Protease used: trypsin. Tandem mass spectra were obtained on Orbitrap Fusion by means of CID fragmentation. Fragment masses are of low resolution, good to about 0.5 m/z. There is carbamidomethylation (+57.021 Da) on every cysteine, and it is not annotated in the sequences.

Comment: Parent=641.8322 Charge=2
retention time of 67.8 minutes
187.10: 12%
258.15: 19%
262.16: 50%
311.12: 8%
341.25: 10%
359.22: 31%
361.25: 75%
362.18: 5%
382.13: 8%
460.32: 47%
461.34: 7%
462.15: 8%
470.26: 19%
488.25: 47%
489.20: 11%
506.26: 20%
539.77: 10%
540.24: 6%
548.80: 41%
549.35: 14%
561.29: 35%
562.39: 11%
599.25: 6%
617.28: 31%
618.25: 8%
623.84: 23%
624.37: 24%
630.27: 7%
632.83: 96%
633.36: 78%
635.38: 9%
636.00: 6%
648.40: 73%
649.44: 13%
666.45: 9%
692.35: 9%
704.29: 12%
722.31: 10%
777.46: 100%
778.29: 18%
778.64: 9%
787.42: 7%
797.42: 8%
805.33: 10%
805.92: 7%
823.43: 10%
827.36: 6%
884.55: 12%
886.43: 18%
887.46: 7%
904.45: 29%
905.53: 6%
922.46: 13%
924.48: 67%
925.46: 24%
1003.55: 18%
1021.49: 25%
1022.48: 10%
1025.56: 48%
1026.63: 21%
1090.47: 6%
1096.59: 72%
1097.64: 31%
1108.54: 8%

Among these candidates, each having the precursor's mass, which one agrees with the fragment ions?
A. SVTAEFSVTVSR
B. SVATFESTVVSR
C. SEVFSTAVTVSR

Choose B, SVATFESTVVSR. Matched b and y fragment ions: 16 for A, 20 for B and 9 for C.

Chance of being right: 0.99
Fragment annotation: 262.16 is y2 +SR; 361.25 is y3 +V; 460.32 is y4 +V; 561.29 is y5 +T; 648.40 is y6 +S; 777.46 is y7 +E; 924.48 is y8 +F; 1025.56 is y9 +T; 1096.59 is y10 +A; 548.80 is y10(2+); 187.10 is b2 +SV; 258.15 is b3 +A; 359.22 is b4 +T; 506.26 is b5 +F; 635.38 is b6 +E; 722.31 is b7 +S; 823.43 is b8 +T; 922.46 is b9 +V; 1021.49 is b10 +V; 1108.54 is b11 +S; 630.27 is y6-H2O; 341.25 is b4-H2O; 488.25 is b5-H2O; 617.28 is b6-H2O; 704.29 is b7-H2O; 805.33 is b8-H2O; 904.45 is b9-H2O; 1003.55 is b10-H2O; 1090.47 is b11-H2O; 632.83 is p-H2O(2+); 362.18 is y3 isotope; 461.34 is y4 isotope; 489.20 is b5-H2O isotope; 562.39 is y5 isotope; 618.25 is b6-H2O isotope; 649.44 is y6 isotope; 778.29 is y7 isotope; 905.53 is b9-H2O isotope; 925.46 is y8 isotope; 1022.48 is b10 isotope; 1026.63 is y9 isotope; 1097.64 is y10 isotope